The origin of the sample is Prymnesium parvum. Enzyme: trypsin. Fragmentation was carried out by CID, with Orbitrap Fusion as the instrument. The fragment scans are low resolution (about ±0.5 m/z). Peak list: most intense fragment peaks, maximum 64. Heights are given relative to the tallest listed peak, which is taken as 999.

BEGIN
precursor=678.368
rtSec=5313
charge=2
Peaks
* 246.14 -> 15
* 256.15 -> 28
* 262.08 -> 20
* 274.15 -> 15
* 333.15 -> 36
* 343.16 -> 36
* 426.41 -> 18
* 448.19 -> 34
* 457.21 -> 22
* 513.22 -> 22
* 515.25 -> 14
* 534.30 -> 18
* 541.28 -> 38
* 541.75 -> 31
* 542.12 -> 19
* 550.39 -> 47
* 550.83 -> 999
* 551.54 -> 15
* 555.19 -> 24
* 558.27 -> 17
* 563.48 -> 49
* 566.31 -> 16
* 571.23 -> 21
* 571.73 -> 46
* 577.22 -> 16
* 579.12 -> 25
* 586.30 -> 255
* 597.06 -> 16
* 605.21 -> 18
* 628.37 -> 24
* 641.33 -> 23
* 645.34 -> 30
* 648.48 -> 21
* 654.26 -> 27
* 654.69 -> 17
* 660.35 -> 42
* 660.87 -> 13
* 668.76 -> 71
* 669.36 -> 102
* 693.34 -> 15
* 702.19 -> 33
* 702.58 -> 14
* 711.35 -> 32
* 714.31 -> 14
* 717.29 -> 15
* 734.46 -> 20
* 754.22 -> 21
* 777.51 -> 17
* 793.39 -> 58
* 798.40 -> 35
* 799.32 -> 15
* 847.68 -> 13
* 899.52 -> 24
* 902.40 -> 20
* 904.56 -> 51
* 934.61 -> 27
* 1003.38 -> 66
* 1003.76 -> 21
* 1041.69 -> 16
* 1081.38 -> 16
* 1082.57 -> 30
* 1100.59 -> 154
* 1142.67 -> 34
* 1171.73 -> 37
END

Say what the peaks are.
262.08 = y2+ +SR, 333.15 = y3+ +A, 448.19 = y4+ +D, 579.12 = y5+ +M, 793.39 = y7+ +LT, 1100.59 = y10+ +PPL, 550.83 = y10++, 1171.73 = y11+ +A, 586.30 = y11++, 256.15 = b3+ +LAA, 563.48 = b6+ +PPL, 777.51 = b8+ +LT, 1082.57 = y10-H2O+, 648.48 = a7+, 669.36 = p-H2O++

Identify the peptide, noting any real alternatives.
LAAPPLLTMDASR (prob. 0.99)

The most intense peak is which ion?
The m/z 550.83 peak is y10++, meaning the last 10 residues (PPLLTMDASR), charge 2+.